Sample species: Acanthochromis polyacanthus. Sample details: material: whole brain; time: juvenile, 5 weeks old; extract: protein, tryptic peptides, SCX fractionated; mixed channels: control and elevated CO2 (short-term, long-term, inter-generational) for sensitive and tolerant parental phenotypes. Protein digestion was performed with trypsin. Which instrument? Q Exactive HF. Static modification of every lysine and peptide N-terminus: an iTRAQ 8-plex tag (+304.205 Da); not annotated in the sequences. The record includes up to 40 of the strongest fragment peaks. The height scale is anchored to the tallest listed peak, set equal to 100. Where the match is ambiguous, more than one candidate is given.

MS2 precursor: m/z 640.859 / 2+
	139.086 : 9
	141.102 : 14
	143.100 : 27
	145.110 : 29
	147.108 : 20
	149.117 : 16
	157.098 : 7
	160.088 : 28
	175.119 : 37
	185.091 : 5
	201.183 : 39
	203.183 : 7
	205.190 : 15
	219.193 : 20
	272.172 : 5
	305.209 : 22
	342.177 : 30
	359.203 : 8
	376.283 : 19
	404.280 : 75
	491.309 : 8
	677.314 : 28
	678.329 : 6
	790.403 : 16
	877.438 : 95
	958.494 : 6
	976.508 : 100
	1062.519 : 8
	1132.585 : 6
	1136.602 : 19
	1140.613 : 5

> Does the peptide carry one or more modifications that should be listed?
Nope.

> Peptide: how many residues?
Length: 10 residues.

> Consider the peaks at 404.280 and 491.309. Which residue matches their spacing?
The interval measures 87.029 and matches serine (S), residue mass 87.032.

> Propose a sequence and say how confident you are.
VSLGSSSPSR
Confidence in the match: 99%

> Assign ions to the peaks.
157.098 = internal-SP-CO, 175.119 = y1, 185.091 = internal-SP, 305.209 = whole tag, 342.177 = y3-NH3, 359.203 = y3, 376.283 = a1, 404.280 = b1, 491.309 = b2, 677.314 = y7, 790.403 = y8, 877.438 = y9

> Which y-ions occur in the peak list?
y1, y3, y7, y8 and y9.

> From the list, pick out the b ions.
b1 and b2.

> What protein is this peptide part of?
Neuronal intermediate filament family member 1 (A0A3Q1FXX1), residues 26 to 35.